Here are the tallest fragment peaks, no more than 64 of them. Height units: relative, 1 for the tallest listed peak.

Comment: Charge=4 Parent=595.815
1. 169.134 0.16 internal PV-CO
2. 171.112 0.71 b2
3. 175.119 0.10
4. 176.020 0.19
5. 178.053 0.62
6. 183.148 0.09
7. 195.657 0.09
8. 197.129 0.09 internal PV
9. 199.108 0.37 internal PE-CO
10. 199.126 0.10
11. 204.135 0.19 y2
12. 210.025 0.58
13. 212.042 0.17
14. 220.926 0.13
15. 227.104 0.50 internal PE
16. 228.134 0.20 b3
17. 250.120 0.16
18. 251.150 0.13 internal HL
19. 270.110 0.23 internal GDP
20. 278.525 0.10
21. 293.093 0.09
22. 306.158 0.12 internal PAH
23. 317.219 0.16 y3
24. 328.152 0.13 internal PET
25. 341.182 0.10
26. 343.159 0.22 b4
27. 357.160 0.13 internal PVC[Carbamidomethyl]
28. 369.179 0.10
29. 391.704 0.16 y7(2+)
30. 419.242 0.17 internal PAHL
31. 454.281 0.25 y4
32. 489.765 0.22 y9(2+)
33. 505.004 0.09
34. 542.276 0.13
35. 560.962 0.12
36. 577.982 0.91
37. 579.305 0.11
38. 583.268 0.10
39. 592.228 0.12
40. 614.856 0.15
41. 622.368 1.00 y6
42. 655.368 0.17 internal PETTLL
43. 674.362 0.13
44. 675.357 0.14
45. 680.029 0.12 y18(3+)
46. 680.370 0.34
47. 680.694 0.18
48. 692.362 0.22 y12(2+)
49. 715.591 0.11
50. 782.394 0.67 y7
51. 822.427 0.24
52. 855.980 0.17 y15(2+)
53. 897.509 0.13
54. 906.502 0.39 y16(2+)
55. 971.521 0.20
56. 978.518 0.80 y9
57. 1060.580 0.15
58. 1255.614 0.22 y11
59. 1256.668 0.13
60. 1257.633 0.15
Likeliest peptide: GLGDPETTLLKNYPVC[Carbamidomethyl]PAHLGK
Match confidence: almost certain, 99%
Elemental formula: C106H170N28O32S; Calculated mass: 2379.2257 Da; Share of listed intensity explained: 56%; Bonds covered: 13 of 21; Protein: NAD(P)H-quinone oxidoreductase subunit N, chloroplastic (ndhN, Q9LVM2); Protein's organism: Arabidopsis thaliana; Precursor neutral mass: 2379.231 Da

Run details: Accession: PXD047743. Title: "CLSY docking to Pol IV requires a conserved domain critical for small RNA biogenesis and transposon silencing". This one is from Arabidopsis thaliana. Conditions of this sample: material: flowers, immunoprecipitated. Proteins were digested with trypsin. The measurements were made on Q Exactive.